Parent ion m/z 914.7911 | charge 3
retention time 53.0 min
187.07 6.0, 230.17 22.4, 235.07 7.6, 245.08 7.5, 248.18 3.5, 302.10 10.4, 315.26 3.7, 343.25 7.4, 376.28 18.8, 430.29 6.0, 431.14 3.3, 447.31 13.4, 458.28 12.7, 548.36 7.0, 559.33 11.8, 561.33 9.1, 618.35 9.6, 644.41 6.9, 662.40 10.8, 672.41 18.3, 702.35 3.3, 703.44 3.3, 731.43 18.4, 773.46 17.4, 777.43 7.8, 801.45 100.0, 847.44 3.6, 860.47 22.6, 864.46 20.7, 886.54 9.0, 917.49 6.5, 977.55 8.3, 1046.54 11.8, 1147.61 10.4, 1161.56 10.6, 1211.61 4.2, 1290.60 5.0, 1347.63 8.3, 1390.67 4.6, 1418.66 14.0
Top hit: (+229.16)-SIMGLEGEDEGAISM(+15.99)LSDNTAK(+229.16)
Est. probability: 99%
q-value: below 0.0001
Measured neutral mass: 2741.351 Da
Explained peaks: 860.47 -> b6, 230.17 -> cleaved tag, 864.46 -> y6, 376.28 -> y1, 731.43 -> b5, 1418.66 -> b12, 447.31 -> y2, 1046.54 -> b8, 662.40 -> y4, 1161.56 -> b9, 302.10 -> int GED, 1147.61 -> y9-CH4SO, 618.35 -> b4, 561.33 -> b3, 977.55 -> y7, 1347.63 -> b11, 777.43 -> y5, 235.07 -> int SM(+15.99), 245.08 -> int ED, 548.36 -> y3, 917.49 -> b7, 187.07 -> int EG, 430.29 -> b2, 1290.60 -> b10, 1390.67 -> a12, 1211.61 -> y9, 847.44 -> y6-NH3, 431.14 -> int EGED

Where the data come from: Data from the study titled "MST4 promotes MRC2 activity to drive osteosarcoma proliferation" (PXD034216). The sample is from Homo sapiens. Recorded for this sample: strain: SaOS-2; material: osteosarcoma cells; tmt mix: MST4 overexpression and empty vector control, three replicates each. Digestion enzyme: trypsin. The fragmentation method was HCD, and the measurements were made on Orbitrap Fusion.